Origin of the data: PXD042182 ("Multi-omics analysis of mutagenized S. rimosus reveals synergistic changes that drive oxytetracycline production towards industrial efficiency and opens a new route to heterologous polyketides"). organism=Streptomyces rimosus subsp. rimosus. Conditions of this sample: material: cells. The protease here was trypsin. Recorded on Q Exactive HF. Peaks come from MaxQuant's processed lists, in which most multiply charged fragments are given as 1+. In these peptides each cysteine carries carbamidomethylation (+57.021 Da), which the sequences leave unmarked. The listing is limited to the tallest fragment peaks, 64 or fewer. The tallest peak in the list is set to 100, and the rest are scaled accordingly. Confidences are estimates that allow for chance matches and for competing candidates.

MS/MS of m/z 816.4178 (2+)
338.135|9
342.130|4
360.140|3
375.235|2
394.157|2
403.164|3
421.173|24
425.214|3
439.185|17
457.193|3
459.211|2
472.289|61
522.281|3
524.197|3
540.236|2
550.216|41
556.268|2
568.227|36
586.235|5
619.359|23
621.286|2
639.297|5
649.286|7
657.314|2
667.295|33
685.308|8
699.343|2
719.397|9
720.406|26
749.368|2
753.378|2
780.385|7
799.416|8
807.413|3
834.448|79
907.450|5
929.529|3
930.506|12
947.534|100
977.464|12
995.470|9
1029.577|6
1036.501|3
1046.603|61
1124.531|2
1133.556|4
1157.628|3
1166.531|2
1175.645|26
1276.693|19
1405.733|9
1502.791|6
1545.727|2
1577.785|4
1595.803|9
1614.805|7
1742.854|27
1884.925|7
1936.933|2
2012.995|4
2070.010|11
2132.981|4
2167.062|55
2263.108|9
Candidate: EPETEVLNTFPVTR
Confidence in the match: 0.99
Formula: C72H114N18O25 | Calculated mass: 1630.8203 Da | Error: +0.5 ppm | Intensity explained: 67% | Bonds covered: 11 of 13 | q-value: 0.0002 | Source protein: Hydrolase YxeP (yxeP3, A0ABY3Z4G2) | Protein positions: 298-311 | Order not fixed by the main ion series: V12-R14
What each peak is:
338.135  b3-H2O
342.130  internal-ETE-H2O
360.140  internal-ETE
375.235  y3
439.185  b4-H2O
457.193  b4
459.211  internal-ETEV
472.289  y4
568.227  b5-H2O
586.235  b5
619.359  y5
657.314  a6
667.295  b6-H2O
685.308  b6
720.406  y6
780.385  b7-H2O
807.413  p-H2O++
834.448  y7
929.529  y8-H2O
930.506  y8-NH3
947.534  y8
995.470  b9-H2O
1029.577  y9-NH3
1046.603  y9
1157.628  y10-H2O
1175.645  y10
1276.693  y11
1405.733  y12
1502.791  y13